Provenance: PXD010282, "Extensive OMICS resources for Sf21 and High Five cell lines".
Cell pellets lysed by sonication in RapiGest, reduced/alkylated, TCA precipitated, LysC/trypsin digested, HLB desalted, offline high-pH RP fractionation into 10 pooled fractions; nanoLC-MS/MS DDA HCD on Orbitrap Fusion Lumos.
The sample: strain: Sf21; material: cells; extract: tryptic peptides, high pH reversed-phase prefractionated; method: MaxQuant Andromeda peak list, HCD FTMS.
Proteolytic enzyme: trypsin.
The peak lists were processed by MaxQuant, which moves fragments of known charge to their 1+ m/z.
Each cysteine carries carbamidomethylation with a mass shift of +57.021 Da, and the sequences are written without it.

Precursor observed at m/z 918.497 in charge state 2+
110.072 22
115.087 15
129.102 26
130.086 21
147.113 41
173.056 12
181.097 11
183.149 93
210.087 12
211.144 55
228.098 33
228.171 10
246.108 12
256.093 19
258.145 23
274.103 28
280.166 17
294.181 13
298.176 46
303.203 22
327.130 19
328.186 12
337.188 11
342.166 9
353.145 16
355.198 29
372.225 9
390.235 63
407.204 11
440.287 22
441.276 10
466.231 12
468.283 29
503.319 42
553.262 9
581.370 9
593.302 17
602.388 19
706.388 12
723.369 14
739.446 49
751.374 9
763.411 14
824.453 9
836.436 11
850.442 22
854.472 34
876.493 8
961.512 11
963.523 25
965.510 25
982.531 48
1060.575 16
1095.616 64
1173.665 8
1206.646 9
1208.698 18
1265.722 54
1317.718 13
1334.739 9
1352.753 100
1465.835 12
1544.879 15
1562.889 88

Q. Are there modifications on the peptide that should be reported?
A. No, none to report.

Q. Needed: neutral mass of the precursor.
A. First m/z − 1.00728, then × 2: 1834.979 Da.

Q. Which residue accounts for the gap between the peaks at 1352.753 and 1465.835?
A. Difference 113.082, in line with leucine or isoleucine (L/I) (residue mass 113.084).

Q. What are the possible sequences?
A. DGTPLSGLIQDHVISGVK (secure, 99%)

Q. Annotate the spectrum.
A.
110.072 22 imm(H)
115.087 15 ?
129.102 26 y1-H2O
130.086 21 y1-NH3
147.113 41 y1
173.056 12 b2
181.097 11 ?
183.149 93 PL-CO internal
210.087 12 ?
211.144 55 PL internal
228.098 33 ?
228.171 10 y2-H2O
246.108 12 a3
256.093 19 b3-H2O
258.145 23 LSG internal
274.103 28 b3
280.166 17 PLS-H2O internal
294.181 13 ?
298.176 46 PLS internal
303.203 22 y3
327.130 19 ?
328.186 12 ?
337.188 11 ?
342.166 9 ?
353.145 16 b4-H2O
355.198 29 PLSG internal
372.225 9 y4-H2O
390.235 63 y4
407.204 11 ?
440.287 22 ?
441.276 10 ?
466.231 12 b5-H2O
468.283 29 PLSGL internal
503.319 42 y5
553.262 9 b6-H2O
581.370 9 PLSGLI internal
593.302 17 ?
602.388 19 y6
706.388 12 ?
723.369 14 b8-H2O
739.446 49 y7
751.374 9 ?
763.411 14 ?
824.453 9 ?
836.436 11 ?
850.442 22 ?
854.472 34 ?
876.493 8 ?
961.512 11 ?
963.523 25 ?
965.510 25 ?
982.531 48 ?
1060.575 16 ?
1095.616 64 y10
1173.665 8 ?
1206.646 9 ?
1208.698 18 y11
1265.722 54 y12
1317.718 13 ?
1334.739 9 y13-H2O
1352.753 100 y13
1465.835 12 y14
1544.879 15 y15-H2O
1562.889 88 y15

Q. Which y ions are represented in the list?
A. y1, y3, y4, y5, y6, y7, y10, y11, y12, y13, y14 and y15.

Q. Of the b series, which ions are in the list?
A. b2 and b3.

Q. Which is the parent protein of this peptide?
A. DNA-directed RNA polymerase subunit (LOC118268830, A0A9R0D404, Spodoptera frugiperda), residues 599 to 616; number of other genes with the same peptide: 2.

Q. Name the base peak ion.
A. The ion y13 gives the peak at m/z 1352.753; it corresponds to the last 13 residues (SGLIQDHVISGVK), charge 1+.